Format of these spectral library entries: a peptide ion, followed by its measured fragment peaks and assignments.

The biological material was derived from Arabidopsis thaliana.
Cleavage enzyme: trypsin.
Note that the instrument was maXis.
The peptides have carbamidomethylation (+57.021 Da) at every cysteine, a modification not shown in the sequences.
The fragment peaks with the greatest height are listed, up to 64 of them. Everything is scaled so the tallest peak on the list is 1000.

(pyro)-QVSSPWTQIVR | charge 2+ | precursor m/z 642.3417
227.1416 | 78
230.1130 | 89
244.1633 | 95
256.1641 | 487
260.1978 | 77
274.1897 | 112 "y2"
285.1478 | 79
312.1544 | 158
315.1643 | 78
340.1451 | 110
340.1856 | 231
341.2185 | 444 "int. QIV"
342.1305 | 111
342.1986 | 92
349.1496 | 159
369.1770 | 79
376.1797 | 102
387.2706 | 167 "y3"
409.2079 | 84
422.1886 | 77
450.2559 | 318 "y7++"
453.2711 | 100
455.2147 | 121
458.2124 | 89
488.1864 | 93
488.2906 | 87
502.3215 | 84
513.2538 | 85
515.3250 | 191 "y4"
517.3010 | 90
538.2513 | 180
542.2806 | 81
562.2830 | 112
568.2958 | 119
590.3311 | 80
591.3034 | 104
598.3326 | 108
599.2405 | 98
599.3799 | 309
602.2786 | 95
611.2407 | 122
616.3765 | 450 "y5"
646.3409 | 129
651.3301 | 128
653.3444 | 119
667.3580 | 93
687.3597 | 125
698.4384 | 212
704.3570 | 148
714.4033 | 344
736.4235 | 116
766.4124 | 81
798.3448 | 106
802.4517 | 145 "y6"
803.4641 | 195
813.4650 | 87
861.4704 | 324
899.5045 | 1000 "y7"
910.5234 | 793
972.5059 | 196
1040.5513 | 230
1040.5781 | 110
1102.6302 | 113
1173.6593 | 80
Est. probability: 0.99

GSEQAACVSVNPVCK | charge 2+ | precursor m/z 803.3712
248.1606 | 39
309.1178 | 34
332.2084 | 49
340.1489 | 49
344.1896 | 33
345.1447 | 31
349.1899 | 83
383.1560 | 80
397.1801 | 33
401.1650 | 145
418.2230 | 36
439.2518 | 48
453.2312 | 38
456.1765 | 57 "b5-NH3"
486.2567 | 34
496.2380 | 80
499.2383 | 41
503.2646 | 242 "y4"
509.1923 | 44
514.2534 | 71
532.2582 | 66
545.2429 | 31
573.3222 | 33
596.3017 | 43
613.3165 | 37
617.3060 | 77 "y5"
631.2731 | 48
657.8117 | 56 "y12-H2O++"
661.3474 | 50
676.2823 | 34
686.3901 | 234
715.3306 | 32
716.3827 | 47 "y6"
739.4145 | 63
741.4255 | 31
743.4385 | 49
757.3793 | 37
774.4036 | 42
783.4128 | 60
784.4344 | 69
785.3681 | 33
785.3925 | 63 "y7-H2O"
788.3290 | 34
800.3524 | 107
800.4302 | 80
800.8886 | 76
801.4169 | 1000
801.4921 | 61
801.4980 | 116
805.4130 | 498
806.3878 | 40
902.4758 | 145 "y8"
920.4335 | 112
960.4574 | 43
967.4437 | 32
977.4521 | 506
1045.4717 | 34 "y9-NH3"
1062.5033 | 146 "y9"
1076.5198 | 388
1133.5442 | 155 "y10"
1189.6108 | 85
1204.5797 | 84 "y11"
1255.6254 | 37
1256.6248 | 58
Est. probability: 0.99

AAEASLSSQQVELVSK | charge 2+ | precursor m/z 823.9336
234.1434 | 190 "y2"
272.1279 | 125 "b3"
317.2170 | 70
332.1086 | 62
333.2109 | 76 "y3"
341.1450 | 104
343.1605 | 91 "b4"
343.1823 | 54
382.2045 | 60
389.2413 | 71
412.1854 | 132 "b5-H2O"
430.1928 | 228 "b5"
446.2947 | 126 "y4"
454.2302 | 180
480.2438 | 71
511.2328 | 80
525.2661 | 132 "b6-H2O"
543.2762 | 114 "b6"
552.2767 | 85
567.3131 | 90
575.3388 | 105 "y5"
576.2717 | 58
584.2959 | 54
617.2321 | 61
617.8091 | 58
621.3046 | 55
630.3159 | 75 "b7"
674.3862 | 79
674.4089 | 64 "y6"
681.3478 | 72
682.3341 | 59
685.3544 | 56
698.3508 | 82
716.3062 | 68
719.8139 | 60
726.3913 | 69
772.3807 | 65
785.4280 | 54 "y7-NH3"
802.3651 | 64
802.4689 | 158 "y7"
821.4132 | 458
821.8736 | 95
821.9438 | 184
821.9637 | 99
825.8751 | 1000
827.4649 | 76
845.4026 | 55 "b9"
913.4893 | 57 "y8-NH3"
930.5287 | 60 "y8"
932.5351 | 69
936.4425 | 259
941.4808 | 73
974.4359 | 55
1015.4319 | 61
1017.5593 | 164 "y9"
1086.5697 | 61 "y10-H2O"
1104.5867 | 743 "y10"
1121.5189 | 62
1217.6029 | 67
1217.6676 | 290 "y11"
1233.5940 | 738
1304.6982 | 165 "y12"
1314.6562 | 76 "b13"
1367.6116 | 55
Est. probability: 0.99